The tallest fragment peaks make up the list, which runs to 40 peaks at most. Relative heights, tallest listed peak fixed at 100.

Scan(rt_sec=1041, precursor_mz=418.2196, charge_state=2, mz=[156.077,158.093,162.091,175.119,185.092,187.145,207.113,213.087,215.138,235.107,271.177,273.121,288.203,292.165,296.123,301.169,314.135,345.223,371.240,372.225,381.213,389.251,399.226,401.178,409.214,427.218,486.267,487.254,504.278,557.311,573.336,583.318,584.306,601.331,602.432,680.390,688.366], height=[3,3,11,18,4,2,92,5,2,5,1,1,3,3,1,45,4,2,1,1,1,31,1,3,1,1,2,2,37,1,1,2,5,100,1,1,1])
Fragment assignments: 175.119 (y_1 +R), 288.203 (y_2 +I), 389.251 (y_3 +T), 504.278 (y_4 +D), 601.331 (y_5 +P), 301.169 (y_5(2+)), 235.107 (b_2 +SF), 158.093 (y_1-NH3), 271.177 (y_2-NH3), 371.240 (y_3-H2O), 372.225 (y_3-NH3), 486.267 (y_4-H2O), 487.254 (y_4-NH3), 583.318 (y_5-H2O), 584.306 (y_5-NH3), 292.165 (y_5-H2O(2+)), 207.113 (a_2), 409.214 (precursor-H2O(2+)), 185.092 (int(PD-CO)), 187.145 (int(TI-CO)), 213.087 (int(PD)), 215.138 (int(TI)), 296.123 (int(PDT-H2O)), 314.135 (int(PDT)), 427.218 (int(PDTI))
Candidate peptides:
* SFPDTIR, 0.98
PTMs: none
Molecular formula: C37H58N10O12
Share of listed intensity explained: 93%
Cleavages seen: 5 of 6
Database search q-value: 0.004
Precursor neutral mass: 834.425 Da

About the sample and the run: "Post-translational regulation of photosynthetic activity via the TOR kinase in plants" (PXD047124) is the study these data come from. The sample material stems from Nicotiana benthamiana. Sample details: material: leaf; treatment: AZD-8055 (TOR inhibitor); dose: 10 µM. The proteins were cleaved with trypsin. Spectra were recorded on Q Exactive using HCD fragmentation.